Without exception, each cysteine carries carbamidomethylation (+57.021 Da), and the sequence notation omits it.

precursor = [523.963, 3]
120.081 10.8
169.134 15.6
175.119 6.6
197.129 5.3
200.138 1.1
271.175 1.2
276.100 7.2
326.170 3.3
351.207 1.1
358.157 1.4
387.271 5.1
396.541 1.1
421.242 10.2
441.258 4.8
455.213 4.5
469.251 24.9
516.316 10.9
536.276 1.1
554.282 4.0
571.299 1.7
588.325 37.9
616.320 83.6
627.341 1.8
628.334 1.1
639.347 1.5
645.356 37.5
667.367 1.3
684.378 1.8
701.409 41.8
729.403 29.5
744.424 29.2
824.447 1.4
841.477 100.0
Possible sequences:
1. RGPSAFIPVEEVLR	99%
Molecular formula: C71H116N20O20
Theoretical neutral mass: 1568.8675 Da
Share of listed intensity explained: 97%
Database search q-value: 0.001
Protein: Sestrin-2 (SESN2, P58004)
Protein positions: 42-55
Protein's organism: Homo sapiens
Residues whose order the peaks leave open: R1-A5, V12-L13
Explained peaks: 120.081 [immonium F] | 169.134 [int. PV-CO] | 175.119 [y1] | 197.129 [int. PV] | 271.175 [y2-NH3] | 326.170 [int. PVE] | 358.157 [int. VEE] | 387.271 [y3] | 421.242 [y7^2+] | 441.258 [a5] | 455.213 [int. PVEE] | 469.251 [b5] | 516.316 [y4] | 554.282 [int. PVEEV] | 588.325 [a6] | 616.320 [b6] | 627.341 [y5-H2O] | 628.334 [y5-NH3] | 645.356 [y5] | 667.367 [int. PVEEVL] | 701.409 [a7] | 729.403 [b7] | 744.424 [y6] | 824.447 [y7-NH3] | 841.477 [y7]

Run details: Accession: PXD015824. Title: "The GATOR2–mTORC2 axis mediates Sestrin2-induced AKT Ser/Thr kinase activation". Sample organism: Homo sapiens. Conditions of this sample: strain: HepG2; material: cell lysate; extract: anti-Flag pull-down; time: 24 h after adenovirus. The peptides come from proteins digested with trypsin. Mass spectrometer Orbitrap Fusion, fragmentation HCD.